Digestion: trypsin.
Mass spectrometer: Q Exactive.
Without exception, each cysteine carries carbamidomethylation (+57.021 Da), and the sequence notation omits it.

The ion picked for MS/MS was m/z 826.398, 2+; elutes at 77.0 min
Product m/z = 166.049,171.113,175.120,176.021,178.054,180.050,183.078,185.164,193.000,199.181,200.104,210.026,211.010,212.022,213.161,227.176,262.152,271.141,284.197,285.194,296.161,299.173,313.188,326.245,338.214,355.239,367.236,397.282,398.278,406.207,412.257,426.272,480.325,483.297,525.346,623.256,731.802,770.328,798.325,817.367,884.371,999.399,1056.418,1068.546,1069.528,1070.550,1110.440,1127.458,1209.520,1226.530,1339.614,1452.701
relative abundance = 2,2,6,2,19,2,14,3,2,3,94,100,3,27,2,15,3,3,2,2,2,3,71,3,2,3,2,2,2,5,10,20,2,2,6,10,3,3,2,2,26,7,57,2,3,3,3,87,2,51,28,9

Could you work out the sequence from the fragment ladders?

The 2+ precursor ion, m/z 826.398, has neutral mass 1650.781 Da.

y ions, from the C-terminus, starting at water plus a proton (19.018):
y1 175.120: +156.102 = R
y2 262.152: +87.032 = S
y4 406.207: +144.055 = a gap that may be G + S (this step gives no order)
y6 623.256: +217.049 = a gap that may be C(+57.02) + G (this step gives no order)
y7 770.328: +147.072 = F
y8 884.371: +114.043 = N
y9 999.399: +115.028 = D
y10 1056.418: +57.019 = G
y11 1127.458: +71.040 = A
y12 1226.530: +99.072 = V
y13 1339.614: +113.084 = L/I
y14 1452.701: +113.087 = L/I
Delta mass, final y ion to intact peptide (MH+): 199.09 = a gap that may be A + Q (this step gives no order)

In the b series, reading runs from the N-terminus and begins at a proton (1.007):
b2 200.104: +199.097 = a gap that may be A + Q (this step gives no order)
b3 313.188: +113.084 = L/I
b4 426.272: +113.084 = L/I
b5 525.346: +99.074 = V

Combined: [gap 199.097]LLVAGDNF[gap 217.049][gap 144.055]SR. These steps give only the mass of each gap. I and L are not distinguished.

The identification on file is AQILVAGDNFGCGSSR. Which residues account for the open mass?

199.097: AQ, 199.096 by calculation
217.049: GC(cam), 217.052 by calculation
144.055: GS, 144.053 by calculation
The whole peptide comes to 1650.778 Da, against 1650.781 measured.

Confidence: 99%
Fragment annotation:
| m/z | ion |
|---|---|
| 171.113 | int(VA) |
| 175.120 | y1 |
| 183.078 | b2-NH3 |
| 185.164 | int(LV-CO) |
| 199.181 | int(IL-CO) |
| 200.104 | b2 |
| 213.161 | int(LV) |
| 227.176 | int(IL) |
| 262.152 | y2 |
| 284.197 | int(LVA) |
| 285.194 | a3 |
| 296.161 | b3-NH3 |
| 313.188 | b3 |
| 326.245 | int(ILV) |
| 397.282 | int(ILVA) |
| 398.278 | a4 |
| 406.207 | y4 |
| 426.272 | b4 |
| 525.346 | b5 |
| 623.256 | y6 |
| 770.328 | y7 |
| 884.371 | y8 |
| 999.399 | y9 |
| 1056.418 | y10 |
| 1068.546 | b11-H2O |
| 1069.528 | b11-NH3 |
| 1110.440 | y11-NH3 |
| 1127.458 | y11 |
| 1226.530 | y12 |
| 1339.614 | y13 |
| 1452.701 | y14 |